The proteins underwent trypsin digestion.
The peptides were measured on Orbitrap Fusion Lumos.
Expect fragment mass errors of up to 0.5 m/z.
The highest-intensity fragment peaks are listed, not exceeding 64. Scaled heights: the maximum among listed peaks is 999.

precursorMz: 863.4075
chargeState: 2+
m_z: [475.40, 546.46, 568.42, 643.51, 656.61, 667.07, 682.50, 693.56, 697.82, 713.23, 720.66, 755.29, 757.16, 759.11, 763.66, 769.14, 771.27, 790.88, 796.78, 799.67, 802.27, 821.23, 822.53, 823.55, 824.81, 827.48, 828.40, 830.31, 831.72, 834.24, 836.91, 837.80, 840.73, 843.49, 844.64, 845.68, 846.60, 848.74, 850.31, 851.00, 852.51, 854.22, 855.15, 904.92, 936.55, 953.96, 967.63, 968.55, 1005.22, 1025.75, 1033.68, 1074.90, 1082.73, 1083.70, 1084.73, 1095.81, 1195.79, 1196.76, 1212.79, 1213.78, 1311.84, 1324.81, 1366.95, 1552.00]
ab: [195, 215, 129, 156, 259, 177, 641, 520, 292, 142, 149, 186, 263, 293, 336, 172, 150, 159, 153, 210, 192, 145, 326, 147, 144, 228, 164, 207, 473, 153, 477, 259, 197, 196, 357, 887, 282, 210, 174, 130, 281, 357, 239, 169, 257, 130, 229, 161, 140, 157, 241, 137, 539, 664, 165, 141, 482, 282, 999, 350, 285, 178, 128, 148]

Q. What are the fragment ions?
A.
y4+: 475.40
y5+: 546.46
y6+: 693.56
y7+: 822.53
y8+: 936.55
y9+: 1083.70
y10+: 1212.79
y11+: 1311.84
y11++: 656.61
y12++: 713.23
y13++: 763.66
b6+: 643.51
b9+: 1033.68
b12+: 1366.95
b14+: 1552.00
parent-H2O++: 854.22
y7+ isotope: 823.55
y9+ isotope: 1084.73
y10+ isotope: 1213.78

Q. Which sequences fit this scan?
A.
#1 LSTLVEM(+15.99)NEFADNAR [almost certain, 99%]

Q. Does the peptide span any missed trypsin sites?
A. The peptide contains none.

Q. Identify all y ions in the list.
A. y4, y5, y6, y7, y8, y9, y10, y11, y12 and y13.

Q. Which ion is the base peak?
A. m/z 1212.79 is assigned as y10+, that is, the last 10 residues (EMNEFADNAR), charge 1+.

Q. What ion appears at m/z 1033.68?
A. You are looking at b9+ at m/z 1033.68, which corresponds to the first 9 residues (LSTLVEMNE), charge 1+.